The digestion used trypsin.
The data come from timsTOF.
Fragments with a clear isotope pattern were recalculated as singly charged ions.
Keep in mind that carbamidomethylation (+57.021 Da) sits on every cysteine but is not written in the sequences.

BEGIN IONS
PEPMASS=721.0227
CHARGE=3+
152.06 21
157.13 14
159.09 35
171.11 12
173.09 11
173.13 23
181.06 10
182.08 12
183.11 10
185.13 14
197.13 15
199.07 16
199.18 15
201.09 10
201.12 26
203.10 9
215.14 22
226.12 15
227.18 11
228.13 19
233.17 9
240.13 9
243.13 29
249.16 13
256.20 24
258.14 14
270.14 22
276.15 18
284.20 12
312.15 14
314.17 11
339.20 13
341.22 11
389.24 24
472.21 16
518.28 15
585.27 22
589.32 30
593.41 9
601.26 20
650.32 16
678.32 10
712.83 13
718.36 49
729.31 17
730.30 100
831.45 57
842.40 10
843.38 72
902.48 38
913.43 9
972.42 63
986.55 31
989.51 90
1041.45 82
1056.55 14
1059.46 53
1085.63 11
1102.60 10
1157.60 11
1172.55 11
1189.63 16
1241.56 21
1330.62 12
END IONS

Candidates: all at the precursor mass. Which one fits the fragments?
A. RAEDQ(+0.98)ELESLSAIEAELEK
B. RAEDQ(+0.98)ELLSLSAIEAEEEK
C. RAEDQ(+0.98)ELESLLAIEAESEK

RAEDQ(+0.98)ELESLSAIEAELEK, labeled A. b and y ions matched: 18 for A, 6 for B and 11 for C.

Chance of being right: 0.98
Fragment matches: int(AI-CO) at 157.13, int(AE-CO) at 173.09, int(SL-CO) at 173.13, int(SL-H2O) at 183.11, int(AI) at 185.13, int(AE) at 201.09, int(SL) at 201.12, int(EL-CO) at 215.14, int(EL) at 243.13, y2-H2O at 258.14, y2 at 276.15, int(AIE) at 314.17, y3 at 389.24, b4 at 472.21, y4 at 518.28, y5 at 589.32, b5 at 601.26, y6 at 718.36, b6 at 730.30, y7 at 831.45, b7 at 843.38, y8 at 902.48, b8 at 972.42, y9 at 989.51, b9-H2O at 1041.45, b9 at 1059.46, y10 at 1102.60, b10 at 1172.55, y11 at 1189.63, b11-H2O at 1241.56, b12 at 1330.62